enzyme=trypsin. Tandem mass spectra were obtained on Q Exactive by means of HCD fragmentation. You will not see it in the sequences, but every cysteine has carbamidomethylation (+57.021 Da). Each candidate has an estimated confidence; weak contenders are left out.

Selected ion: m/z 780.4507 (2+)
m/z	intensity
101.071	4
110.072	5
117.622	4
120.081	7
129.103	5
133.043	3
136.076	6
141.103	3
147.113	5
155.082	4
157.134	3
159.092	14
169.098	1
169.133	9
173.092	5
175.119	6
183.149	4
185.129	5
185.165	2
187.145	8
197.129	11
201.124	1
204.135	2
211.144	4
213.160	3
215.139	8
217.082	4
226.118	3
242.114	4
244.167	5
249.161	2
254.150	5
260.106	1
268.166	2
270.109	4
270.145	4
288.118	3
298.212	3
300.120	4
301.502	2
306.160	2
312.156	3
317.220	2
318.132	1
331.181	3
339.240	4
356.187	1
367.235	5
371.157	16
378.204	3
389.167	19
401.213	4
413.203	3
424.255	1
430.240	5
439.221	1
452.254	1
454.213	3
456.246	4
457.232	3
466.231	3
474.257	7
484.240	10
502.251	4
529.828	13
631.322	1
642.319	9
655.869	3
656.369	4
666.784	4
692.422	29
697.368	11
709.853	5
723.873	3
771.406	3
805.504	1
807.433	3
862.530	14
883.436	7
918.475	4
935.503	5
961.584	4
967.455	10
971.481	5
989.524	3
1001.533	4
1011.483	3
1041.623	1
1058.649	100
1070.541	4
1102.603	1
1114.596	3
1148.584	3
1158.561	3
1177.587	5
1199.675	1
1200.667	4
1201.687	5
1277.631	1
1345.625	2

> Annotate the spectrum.
175.119 (y1 +R), 692.422 (y6), 805.504 (y7 +I), 862.530 (y8 +G), 1058.649 (y10 +PV), 529.828 (y10 2+), 173.092 (b2 +AT), 288.118 (b3 +D), 389.167 (b4 +T), 502.251 (b5 +L), 1041.623 (y10-NH3), 155.082 (b2-H2O), 270.109 (b3-H2O), 371.157 (b4-H2O), 484.240 (b5-H2O), 474.257 (a5), 157.134 (int(IA-CO)), 169.133 (int(PV-CO)), 183.149 (int(LP-CO)), 185.129 (int(IA)), 185.165 (int(VI-CO)), 187.145 (int(TL-CO)), 197.129 (int(PV)), 211.144 (int(LP)), 213.160 (int(VI)), 215.139 (int(TL)), 217.082 (int(TD)), 254.150 (int(PVG)), 268.166 (int(GIP)), 300.120 (int(TDT-H2O)), 318.132 (int(TDT)), 367.235 (int(LPVG)), 110.072 (imm(H))

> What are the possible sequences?
ATDTLPVGIPHVIAR
Estimated confidence: 99%

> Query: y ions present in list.
y1, y6, y7, y8 and y10.

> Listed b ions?
b2, b3, b4 and b5.